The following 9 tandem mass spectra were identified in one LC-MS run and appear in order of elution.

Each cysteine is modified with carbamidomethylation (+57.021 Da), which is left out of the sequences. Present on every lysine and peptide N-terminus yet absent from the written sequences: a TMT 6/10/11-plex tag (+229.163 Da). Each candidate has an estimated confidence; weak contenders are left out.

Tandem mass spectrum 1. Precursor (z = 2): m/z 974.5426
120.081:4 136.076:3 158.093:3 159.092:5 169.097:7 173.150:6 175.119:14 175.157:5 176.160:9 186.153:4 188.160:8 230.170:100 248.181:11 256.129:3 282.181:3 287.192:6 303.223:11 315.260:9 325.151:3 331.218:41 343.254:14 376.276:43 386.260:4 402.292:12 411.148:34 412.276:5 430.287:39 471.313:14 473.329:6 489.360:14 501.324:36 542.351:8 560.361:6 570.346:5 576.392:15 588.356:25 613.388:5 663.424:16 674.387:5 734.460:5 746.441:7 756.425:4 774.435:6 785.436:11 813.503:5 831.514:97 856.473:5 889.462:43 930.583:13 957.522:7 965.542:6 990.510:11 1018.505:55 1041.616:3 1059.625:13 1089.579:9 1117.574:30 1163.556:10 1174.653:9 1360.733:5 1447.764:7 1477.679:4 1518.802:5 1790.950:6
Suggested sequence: TVASWDEVPASSLK
ID confidence: 99%
Mods: only the fixed ones
Bond coverage: 13 of 13
Peak annotations: imm W at 159.092, int(PA) at 169.097, whole tag at 230.170, int(PAS) at 256.129, a_1 at 303.223, b_1 at 331.218, y_1 at 376.276, a_2 at 402.292, b_2-H2O at 412.276, b_2 at 430.287, a_3 at 473.329, y_2 at 489.360, b_3 at 501.324, a_4 at 560.361, b_4-H2O at 570.346, y_3 at 576.392, b_4 at 588.356, y_4 at 663.424, y_5 at 734.460, a_5 at 746.441, b_5-H2O at 756.425, b_5 at 774.435, y_6-H2O at 813.503, y_6 at 831.514, b_6 at 889.462, y_7 at 930.583, precursor-H2O^2 at 965.542, a_7 at 990.510, b_7 at 1018.505, y_8-H2O at 1041.616, y_8 at 1059.625, a_8 at 1089.579, b_8 at 1117.574, y_9 at 1174.653, y_10 at 1360.733, y_11 at 1447.764, y_12 at 1518.802

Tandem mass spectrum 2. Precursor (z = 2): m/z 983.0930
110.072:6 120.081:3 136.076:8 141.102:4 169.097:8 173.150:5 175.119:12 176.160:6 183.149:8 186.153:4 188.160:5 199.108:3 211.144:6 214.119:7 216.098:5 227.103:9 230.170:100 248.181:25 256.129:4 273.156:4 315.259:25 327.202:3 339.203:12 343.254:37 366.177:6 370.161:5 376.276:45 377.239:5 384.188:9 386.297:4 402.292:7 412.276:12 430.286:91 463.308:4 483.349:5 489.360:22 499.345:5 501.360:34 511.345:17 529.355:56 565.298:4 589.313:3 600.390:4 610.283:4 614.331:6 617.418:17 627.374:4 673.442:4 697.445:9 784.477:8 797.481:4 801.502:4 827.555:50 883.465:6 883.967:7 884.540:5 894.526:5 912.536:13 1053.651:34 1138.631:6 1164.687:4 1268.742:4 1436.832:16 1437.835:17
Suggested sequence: ISVPASQPEPLQLK
ID confidence: 99%
Mods: only the fixed ones
Bond coverage: 10 of 13
Protein match: Biotin carboxylase (Synpcc7942_1451, Q31N88)
Peak annotations: int(PA-CO) at 141.102, int(PA) at 169.097, int(PL-CO) at 183.149, int(PE-CO) at 199.108, int(PL) at 211.144, int(SQ) at 216.098, int(PE) at 227.103, whole tag at 230.170, int(PAS) at 256.129, a_1 at 315.259, int(PLQ) at 339.203, b_1 at 343.254, y_1 at 376.276, int(PASQ) at 384.188, a_2 at 402.292, b_2-H2O at 412.276, b_2 at 430.286, y_2 at 489.360, a_3 at 501.360, b_3-H2O at 511.345, b_3 at 529.355, int(PEPLQ) at 565.298, y_3-NH3 at 600.390, int(PASQPE) at 610.283, y_3 at 617.418, b_5 at 697.445, b_6 at 784.477, y_5 at 827.555, a_7 at 884.540, b_7-H2O at 894.526, b_7 at 912.536, y_7 at 1053.651, b_9 at 1138.631, y_8-NH3 at 1164.687, y_9 at 1268.742, y_11 at 1436.832, y_11 isotope at 1437.835

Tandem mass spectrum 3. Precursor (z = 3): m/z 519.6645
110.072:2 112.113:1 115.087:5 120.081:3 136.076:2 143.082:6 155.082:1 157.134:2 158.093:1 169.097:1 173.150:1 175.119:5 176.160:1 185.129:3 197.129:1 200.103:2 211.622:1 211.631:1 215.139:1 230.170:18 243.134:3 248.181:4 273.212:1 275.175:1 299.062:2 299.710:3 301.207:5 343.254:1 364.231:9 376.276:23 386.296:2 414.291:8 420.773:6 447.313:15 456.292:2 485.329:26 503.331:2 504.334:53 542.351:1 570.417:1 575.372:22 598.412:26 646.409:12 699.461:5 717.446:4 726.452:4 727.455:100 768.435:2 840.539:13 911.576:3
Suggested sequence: AIALELAAAGAK
ID confidence: 99%
Mods: only the fixed ones
Bond coverage: 11 of 11
Protein match: 3-oxoacyl-[acyl-carrier-protein] reductase (Synpcc7942_0684, Q31QF3)
Peak annotations: int(AA-CO) at 115.087, int(AA) at 143.082, int(IA-CO) at 157.134, int(IA) at 185.129, int(AAG) at 200.103, int(LE-CO) at 215.139, whole tag at 230.170, int(LE) at 243.134, a_1 at 273.212, b_1 at 301.207, y_1 at 376.276, a_2 at 386.296, b_2 at 414.291, y_2 at 447.313, b_3 at 485.329, y_3 at 504.334, a_4 at 570.417, y_4 at 575.372, b_4 at 598.412, y_5 at 646.409, a_5 at 699.461, y_6 at 717.446, b_5 at 727.455, b_6 at 840.539, b_7 at 911.576

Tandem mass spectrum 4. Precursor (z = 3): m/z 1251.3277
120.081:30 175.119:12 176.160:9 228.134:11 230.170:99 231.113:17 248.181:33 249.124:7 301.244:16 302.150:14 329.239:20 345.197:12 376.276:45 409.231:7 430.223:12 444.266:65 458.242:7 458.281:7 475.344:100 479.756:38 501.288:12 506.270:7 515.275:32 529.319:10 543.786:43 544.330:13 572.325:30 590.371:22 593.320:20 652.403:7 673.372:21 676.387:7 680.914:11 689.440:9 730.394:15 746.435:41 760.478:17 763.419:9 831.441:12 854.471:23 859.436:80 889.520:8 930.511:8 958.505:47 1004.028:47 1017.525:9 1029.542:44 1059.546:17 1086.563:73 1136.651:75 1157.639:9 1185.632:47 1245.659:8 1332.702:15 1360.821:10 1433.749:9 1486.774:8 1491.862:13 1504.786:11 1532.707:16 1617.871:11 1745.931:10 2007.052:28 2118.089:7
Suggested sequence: VDGATGEVAGVFTAIQPSDTDMGGKEAVDVK
ID confidence: 99%
Mods: only the fixed ones
Bond coverage: 26 of 30
Protein match: Photosystem II extrinsic protein O (psbO, P11472)
Peak annotations: imm F at 120.081, int(VAG) at 228.134, whole tag at 230.170, int(FT-H2O) at 231.113, int(FT) at 249.124, a_1 at 301.244, b_1 at 329.239, y_1 at 376.276, b_2 at 444.266, y_2 at 475.344, b_3 at 501.288, a_4 at 544.330, b_4 at 572.325, y_3 at 590.371, y_8^2 at 652.403, b_5 at 673.372, y_9^2 at 680.914, y_4 at 689.440, b_6 at 730.394, y_10^2 at 746.435, y_5 at 760.478, a_7 at 831.441, y_12^2 at 854.471, b_7 at 859.436, y_6 at 889.520, a_8 at 930.511, b_8 at 958.505, y_15^2 at 1004.028, b_9 at 1029.542, y_16-NH3^2 at 1059.546, b_10 at 1086.563, a_11 at 1157.639, b_11 at 1185.632, precursor-NH3^3 at 1245.659, b_12 at 1332.702, y_9 at 1360.821, b_13 at 1433.749, b_14-H2O at 1486.774, y_10 at 1491.862, b_14 at 1504.786, b_15 at 1617.871, b_16 at 1745.931, y_15 at 2007.052, y_16-NH3 at 2118.089

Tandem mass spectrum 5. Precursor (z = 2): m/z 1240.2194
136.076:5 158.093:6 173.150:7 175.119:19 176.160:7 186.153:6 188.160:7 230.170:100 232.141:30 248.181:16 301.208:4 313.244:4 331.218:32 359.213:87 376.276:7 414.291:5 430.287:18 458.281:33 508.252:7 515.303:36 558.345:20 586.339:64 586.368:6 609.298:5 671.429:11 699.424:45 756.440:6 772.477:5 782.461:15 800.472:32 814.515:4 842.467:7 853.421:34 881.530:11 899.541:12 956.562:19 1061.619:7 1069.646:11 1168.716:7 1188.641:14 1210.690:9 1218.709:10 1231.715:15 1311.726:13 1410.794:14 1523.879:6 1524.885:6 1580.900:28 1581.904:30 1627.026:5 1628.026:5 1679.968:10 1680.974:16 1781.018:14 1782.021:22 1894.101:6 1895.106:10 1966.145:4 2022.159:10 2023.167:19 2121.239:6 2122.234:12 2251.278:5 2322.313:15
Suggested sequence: EVGALTVGIVTKPFTFEGR
ID confidence: 99%
Mods: only the fixed ones
Bond coverage: 16 of 18
Protein match: Cell division protein FtsZ (ftsZ, O85785)
Peak annotations: y_1-NH3 at 158.093, y_1 at 175.119, whole tag at 230.170, y_2 at 232.141, a_1 at 331.218, b_1 at 359.213, a_2 at 430.287, b_2 at 458.281, y_4 at 508.252, b_3 at 515.303, a_4 at 558.345, b_4 at 586.339, y_5 at 609.298, a_5 at 671.429, b_5 at 699.424, a_6 at 772.477, b_6-H2O at 782.461, b_6 at 800.472, y_7 at 853.421, b_7-H2O at 881.530, b_7 at 899.541, b_8 at 956.562, b_9 at 1069.646, b_10 at 1168.716, y_8 at 1210.690, precursor-NH3^2 at 1231.715, y_9 at 1311.726, y_10 at 1410.794, y_11 at 1523.879, y_11 isotope at 1524.885, y_12 at 1580.900, y_12 isotope at 1581.904, b_12 at 1627.026, b_12 isotope at 1628.026, y_13 at 1679.968, y_13 isotope at 1680.974, y_14 at 1781.018, y_14 isotope at 1782.021, y_15 at 1894.101, y_15 isotope at 1895.106, y_17 at 2022.159, y_17 isotope at 2023.167, y_18 at 2121.239, y_18 isotope at 2122.234

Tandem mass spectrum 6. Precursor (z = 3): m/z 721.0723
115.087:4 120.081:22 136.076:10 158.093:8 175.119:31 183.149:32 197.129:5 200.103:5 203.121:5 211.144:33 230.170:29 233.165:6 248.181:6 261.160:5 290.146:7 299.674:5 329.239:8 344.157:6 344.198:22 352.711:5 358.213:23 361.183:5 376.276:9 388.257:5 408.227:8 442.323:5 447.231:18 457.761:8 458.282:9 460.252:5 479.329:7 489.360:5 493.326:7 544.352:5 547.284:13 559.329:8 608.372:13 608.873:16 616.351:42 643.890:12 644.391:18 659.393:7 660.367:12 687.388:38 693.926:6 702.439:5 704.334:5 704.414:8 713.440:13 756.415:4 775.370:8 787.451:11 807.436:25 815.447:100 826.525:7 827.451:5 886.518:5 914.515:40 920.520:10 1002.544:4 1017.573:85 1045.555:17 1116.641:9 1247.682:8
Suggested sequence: VETGAQVMVPLFISVGER
ID confidence: 90%
Mods: only the fixed ones
Bond coverage: 16 of 17
Protein match: Elongation factor P (efp, Q54760)
Peak annotations: imm F at 120.081, y_1-NH3 at 158.093, y_1 at 175.119, int(PL-CO) at 183.149, int(VP) at 197.129, int(AQ) at 200.103, int(PL) at 211.144, whole tag at 230.170, int(LF-CO) at 233.165, int(LF) at 261.160, b_1 at 329.239, y_3-NH3 at 344.157, int(PLF) at 358.213, y_3 at 361.183, b_2 at 458.282, y_4 at 460.252, y_5 at 547.284, b_3 at 559.329, b_4 at 616.351, a_5 at 659.393, y_6 at 660.367, b_5 at 687.388, a_6 at 787.451, y_7 at 807.436, b_6 at 815.447, a_7 at 886.518, b_7 at 914.515, y_8 at 920.520, y_9 at 1017.573, b_8 at 1045.555, y_10 at 1116.641, y_11 at 1247.682

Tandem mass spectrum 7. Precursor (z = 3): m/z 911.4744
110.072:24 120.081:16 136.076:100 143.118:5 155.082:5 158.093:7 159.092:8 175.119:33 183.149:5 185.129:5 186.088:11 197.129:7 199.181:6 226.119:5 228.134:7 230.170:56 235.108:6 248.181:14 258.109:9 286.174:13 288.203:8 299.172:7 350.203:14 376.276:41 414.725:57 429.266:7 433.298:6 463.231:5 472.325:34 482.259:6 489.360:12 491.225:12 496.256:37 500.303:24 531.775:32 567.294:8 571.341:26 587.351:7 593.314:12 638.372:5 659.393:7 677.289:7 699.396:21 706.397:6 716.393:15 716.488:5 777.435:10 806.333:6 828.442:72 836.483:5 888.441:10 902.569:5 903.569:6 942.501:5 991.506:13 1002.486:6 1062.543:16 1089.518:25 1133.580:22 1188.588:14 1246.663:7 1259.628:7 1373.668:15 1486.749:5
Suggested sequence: AGAAAQEYAALINAVSNGDEDALLR
ID confidence: 99%
Mods: only the fixed ones
Bond coverage: 20 of 24
Protein match: Uncharacterized protein (Synpcc7942_1776, Q31MB3)
Peak annotations: imm Y at 136.076, y_1-NH3 at 158.093, y_1 at 175.119, int(AL) at 185.129, int(NA) at 186.088, int(IN) at 228.134, whole tag at 230.170, int(YA) at 235.108, int(QE) at 258.109, y_2 at 288.203, int(INA) at 299.172, b_3 at 429.266, y_4 at 472.325, b_4 at 500.303, b_5 at 571.341, y_5 at 587.351, b_6 at 699.396, y_6 at 716.393, b_7 at 828.442, y_8 at 888.441, b_8 at 991.506, y_9 at 1002.486, b_9 at 1062.543, y_10 at 1089.518, b_10 at 1133.580, y_11 at 1188.588, b_11 at 1246.663, y_12 at 1259.628, y_13 at 1373.668, y_14 at 1486.749

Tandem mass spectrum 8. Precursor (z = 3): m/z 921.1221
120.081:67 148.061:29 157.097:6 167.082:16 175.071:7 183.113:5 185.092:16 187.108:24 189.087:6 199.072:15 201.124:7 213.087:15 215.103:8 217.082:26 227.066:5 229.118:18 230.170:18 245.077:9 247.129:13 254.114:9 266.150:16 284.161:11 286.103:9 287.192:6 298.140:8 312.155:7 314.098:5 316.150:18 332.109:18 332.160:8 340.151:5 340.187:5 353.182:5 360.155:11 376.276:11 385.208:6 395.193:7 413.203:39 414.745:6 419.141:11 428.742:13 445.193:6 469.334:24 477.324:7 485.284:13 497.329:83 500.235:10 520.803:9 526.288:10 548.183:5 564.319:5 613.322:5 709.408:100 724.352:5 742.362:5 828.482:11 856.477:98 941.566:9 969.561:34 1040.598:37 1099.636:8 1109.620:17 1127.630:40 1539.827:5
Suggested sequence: GPIPDFIASPSVEISEVESSEDVE
ID confidence: 90%
Mods: only the fixed ones
Bond coverage: 10 of 23
Protein match: Transcriptional regulator, XRE family with cupin sensor domain (Synpcc7942_2038, Q31LK1)
Peak annotations: imm F at 120.081, y_1 at 148.061, int(SP-CO) at 157.097, int(SP-H2O) at 167.082, int(SS) at 175.071, int(IS-H2O) at 183.113, int(SP) at 185.092, int(SV) at 187.108, int(SE-CO) at 189.087, int(SE-H2O) at 199.072, int(IS) at 201.124, int(PD) at 213.087, int(DV) at 215.103, int(SE) at 217.082, int(ED-H2O) at 227.066, y_2-H2O at 229.118, whole tag at 230.170, int(ED) at 245.077, y_2 at 247.129, int(PSV-H2O) at 266.150, int(PSV) at 284.161, b_1 at 287.192, int(SVE-H2O) at 298.140, int(SED-H2O) at 314.098, int(SVE) at 316.150, int(SED) at 332.109, int(PDF) at 360.155, int(PSVE) at 413.203, int(SSED) at 419.141, int(SEVE) at 445.193, a_3 at 469.334, b_3 at 497.329, int(PSVEI) at 526.288, int(PSVEIS) at 613.322, b_5 at 709.408, a_6 at 828.482, b_6 at 856.477, a_7 at 941.566, b_7 at 969.561, b_8 at 1040.598, a_9 at 1099.636, b_9-H2O at 1109.620, b_9 at 1127.630, b_13 at 1539.827

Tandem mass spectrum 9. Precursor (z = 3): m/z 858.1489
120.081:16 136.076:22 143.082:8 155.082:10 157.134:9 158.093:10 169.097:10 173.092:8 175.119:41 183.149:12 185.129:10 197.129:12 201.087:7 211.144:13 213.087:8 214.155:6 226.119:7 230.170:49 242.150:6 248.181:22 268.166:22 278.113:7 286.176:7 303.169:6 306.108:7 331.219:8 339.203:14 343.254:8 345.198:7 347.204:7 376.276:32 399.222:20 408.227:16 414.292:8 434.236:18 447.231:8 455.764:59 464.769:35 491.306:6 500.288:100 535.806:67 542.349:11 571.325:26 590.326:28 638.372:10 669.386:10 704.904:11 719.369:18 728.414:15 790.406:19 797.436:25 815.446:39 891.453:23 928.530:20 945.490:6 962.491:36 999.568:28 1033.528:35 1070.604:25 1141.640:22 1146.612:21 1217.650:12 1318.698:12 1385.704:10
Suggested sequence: LAQGESLAAALTAIAATAEGVSTAR
ID confidence: 90%
Mods: only the fixed ones
Bond coverage: 21 of 24
Peak annotations: y_1-NH3 at 158.093, y_1 at 175.119, whole tag at 230.170, int(ALT-H2O) at 268.166, int(ALT) at 286.176, b_1 at 343.254, y_3 at 347.204, b_2 at 414.292, y_4 at 434.236, b_3 at 542.349, y_6 at 590.326, y_7 at 719.369, b_5 at 728.414, y_8 at 790.406, b_6-H2O at 797.436, b_6 at 815.446, y_9 at 891.453, b_7 at 928.530, y_10 at 962.491, b_8 at 999.568, y_11 at 1033.528, b_9 at 1070.604, b_10 at 1141.640, y_12 at 1146.612, y_13 at 1217.650, y_14 at 1318.698

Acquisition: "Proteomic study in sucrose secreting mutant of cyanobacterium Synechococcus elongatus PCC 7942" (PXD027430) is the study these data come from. organism=Synechococcus elongatus PCC 7942 = FACHB-805. Proteolysis was carried out with trypsin. For these measurements the instrument was Q Exactive HF.